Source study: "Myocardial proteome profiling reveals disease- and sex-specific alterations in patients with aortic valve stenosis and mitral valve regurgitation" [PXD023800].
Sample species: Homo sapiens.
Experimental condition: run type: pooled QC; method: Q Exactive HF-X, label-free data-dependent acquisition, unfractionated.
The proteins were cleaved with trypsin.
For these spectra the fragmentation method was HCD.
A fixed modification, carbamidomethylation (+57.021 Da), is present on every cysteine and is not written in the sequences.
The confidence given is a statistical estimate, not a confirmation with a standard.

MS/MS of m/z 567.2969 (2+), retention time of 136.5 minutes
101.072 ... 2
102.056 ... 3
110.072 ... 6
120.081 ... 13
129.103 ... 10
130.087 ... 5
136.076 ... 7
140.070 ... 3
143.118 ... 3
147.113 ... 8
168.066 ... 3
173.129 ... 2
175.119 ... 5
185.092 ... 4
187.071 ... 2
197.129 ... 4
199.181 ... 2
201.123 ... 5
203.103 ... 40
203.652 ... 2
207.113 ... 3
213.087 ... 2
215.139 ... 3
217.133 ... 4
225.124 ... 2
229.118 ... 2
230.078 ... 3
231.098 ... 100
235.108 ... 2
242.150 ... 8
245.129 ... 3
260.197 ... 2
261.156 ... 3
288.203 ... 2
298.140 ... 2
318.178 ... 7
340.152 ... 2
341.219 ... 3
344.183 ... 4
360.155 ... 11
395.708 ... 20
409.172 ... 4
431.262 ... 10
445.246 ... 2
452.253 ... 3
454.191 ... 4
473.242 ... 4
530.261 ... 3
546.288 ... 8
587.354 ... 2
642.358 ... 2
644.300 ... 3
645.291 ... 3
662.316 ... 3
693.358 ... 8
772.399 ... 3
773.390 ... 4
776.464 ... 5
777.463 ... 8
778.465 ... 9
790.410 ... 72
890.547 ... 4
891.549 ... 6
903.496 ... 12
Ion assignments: y(1)+ +K 147.113, y(2)+ +N 261.156, y(3)+ +G 318.178, y(4)+ +L 431.262, y(5)+ +D 546.288, y(6)+ +F 693.358, y(7)+ +P 790.410, y(7)++ 395.708, y(8)+ +I 903.496, y(8)++ 452.253, b(2)+ +TE 231.098, b(3)+ +I 344.183, y(1)-H2O+ 129.103, y(1)-NH3+ 130.087, y(7)-H2O+ 772.399, y(7)-NH3+ 773.390, b(2)-H2O+ 213.087, a(2)+ 203.103, internal-DL-CO 201.123, internal-PF-CO 217.133, internal-DL 229.118, internal-PF 245.129, internal-PFD 360.155, internal-IPFD 473.242, internal-PFDLG 530.261, imm. E 102.056, imm. F 120.081
Proposed sequence: TEIPFDLGNK
Reliability: 99%
Mods: none | Monoisotopic mass: 1132.5764 Da | Mass error: +2.5 ppm | Intensity explained: 73% | Protein match: Myomesin-3 (MYOM3, Q5VTT5) | Position in protein: 477-486 | Taxon: Homo sapiens | Order taken from the database: T1-E2